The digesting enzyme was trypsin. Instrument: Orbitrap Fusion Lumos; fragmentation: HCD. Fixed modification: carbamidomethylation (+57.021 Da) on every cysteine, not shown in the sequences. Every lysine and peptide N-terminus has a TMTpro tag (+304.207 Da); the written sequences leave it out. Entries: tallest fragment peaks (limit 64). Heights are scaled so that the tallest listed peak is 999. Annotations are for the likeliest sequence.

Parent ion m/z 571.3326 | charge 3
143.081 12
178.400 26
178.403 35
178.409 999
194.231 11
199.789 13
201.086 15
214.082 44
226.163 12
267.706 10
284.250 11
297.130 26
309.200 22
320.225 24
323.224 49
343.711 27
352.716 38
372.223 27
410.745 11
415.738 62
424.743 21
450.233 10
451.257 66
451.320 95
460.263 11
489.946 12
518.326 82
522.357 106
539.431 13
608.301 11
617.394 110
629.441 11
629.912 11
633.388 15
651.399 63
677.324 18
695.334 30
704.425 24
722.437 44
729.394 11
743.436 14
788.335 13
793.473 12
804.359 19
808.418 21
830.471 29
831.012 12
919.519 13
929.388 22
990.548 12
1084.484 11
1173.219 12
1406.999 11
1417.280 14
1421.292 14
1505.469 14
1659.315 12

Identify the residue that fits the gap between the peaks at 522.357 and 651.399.
Delta = 129.042; match: glutamate (E) (residue mass 129.043).

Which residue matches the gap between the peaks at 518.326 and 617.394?
Spacing 99.068 -> valine (V), residue mass 99.068.

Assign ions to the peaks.
b4 = 617.39 | y2 = 522.36 | y1 = 451.32 | b3 = 518.33 | y3 = 651.40 | y4 = 722.44 | y4-H2O++ = 352.72 | b7-H2O = 830.47 | b5 = 704.43 | y3-H2O = 633.39 | b6-H2O = 743.44 | b8 = 919.52 | y1++ = 226.16 | y5 = 793.47 | b9 = 990.55

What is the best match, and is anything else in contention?
1. AAAVSGSAAAEAK, 99%

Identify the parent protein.
Attractin (ATRN, O75882), residues 87 to 99.

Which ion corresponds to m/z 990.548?
m/z 990.548 is labelled b9, which refers to the first 9 residues (AAAVSGSAA), charge 1+.